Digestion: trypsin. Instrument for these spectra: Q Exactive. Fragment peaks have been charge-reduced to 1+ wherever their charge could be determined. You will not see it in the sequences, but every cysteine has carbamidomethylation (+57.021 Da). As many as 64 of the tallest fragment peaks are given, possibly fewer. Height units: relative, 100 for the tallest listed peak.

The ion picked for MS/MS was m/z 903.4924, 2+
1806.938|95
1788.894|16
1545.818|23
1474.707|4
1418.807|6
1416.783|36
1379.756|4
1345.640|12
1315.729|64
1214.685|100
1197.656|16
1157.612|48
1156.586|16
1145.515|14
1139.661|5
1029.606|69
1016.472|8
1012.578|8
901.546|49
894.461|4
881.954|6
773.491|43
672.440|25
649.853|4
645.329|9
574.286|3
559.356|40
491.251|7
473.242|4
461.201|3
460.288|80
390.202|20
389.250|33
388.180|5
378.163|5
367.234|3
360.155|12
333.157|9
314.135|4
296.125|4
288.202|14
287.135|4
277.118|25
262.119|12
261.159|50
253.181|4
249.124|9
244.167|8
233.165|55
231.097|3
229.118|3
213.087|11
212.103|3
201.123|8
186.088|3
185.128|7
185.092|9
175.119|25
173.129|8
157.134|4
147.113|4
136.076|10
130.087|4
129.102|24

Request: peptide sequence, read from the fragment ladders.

Precursor record: m/z 903.4924 | charge 2+ | neutral mass 1804.970 Da.

y fragments, read from the C-terminus, starting with one water and one proton (19.018):
y1 175.119: +156.101 = R
y2 288.202: +113.083 = L/I
y3 389.250: +101.048 = T
y4 460.288: +71.038 = A
y5 559.356: +99.068 = V
y6 672.440: +113.084 = L/I
y7 773.491: +101.051 = T
y8 901.546: +128.055 = Q
y9 1029.606: +128.060 = Q
y11 1214.685: +185.079 = tentatively A + N, or G + Q, order unknown
y12 1315.729: +101.044 = T
y13 1416.783: +101.054 = T
y14 1545.818: +129.035 = E
Interval from the last y ion to the full peptide (MH+): 260.16 = tentatively F + L/I, order unknown

b series (read from the N-terminus; start 1.007, a proton):
b2 261.159: +260.152 = tentatively F + L/I, order unknown
b3 390.202: +129.043 = E
b4 491.251: +101.049 = T

Together the steps give <260.152>ETT<185.079>QQTLVATLR, with each open stretch written as its mass. Each L may be isoleucine.

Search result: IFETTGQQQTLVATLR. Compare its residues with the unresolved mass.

Gap 260.152 -> IF (260.152)
Gap 185.079 -> GQ (185.080)
Calculated mass 1804.968 Da; observed 1804.970 Da.

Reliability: very strong, 99%
Ions assigned: 1214.69 -> y11 | 460.29 -> y4 | 1029.61 -> y9 | 1315.73 -> y12 | 233.17 -> a2 | 261.16 -> b2 | 901.55 -> y8 | 773.49 -> y7 | 559.36 -> y5 | 1416.78 -> y13 | 389.25 -> y3 | 277.12 -> internal FE | 175.12 -> y1 | 672.44 -> y6 | 1545.82 -> y14 | 390.20 -> b3 | 1197.66 -> y11-NH3 | 288.20 -> y2 | 360.16 -> internal FET-H2O | 213.09 -> internal ET-H2O | 249.12 -> internal FE-CO | 1016.47 -> b9-NH3 | 1012.58 -> y9-NH3 | 491.25 -> b4 | 378.16 -> internal FET | 388.18 -> internal TTGQ | 1139.66 -> y10-H2O | 287.14 -> internal TGQ | 649.85 -> y12-NH3++ | 473.24 -> b4-H2O | 231.10 -> internal ET | 574.29 -> b5-H2O | 186.09 -> internal GQ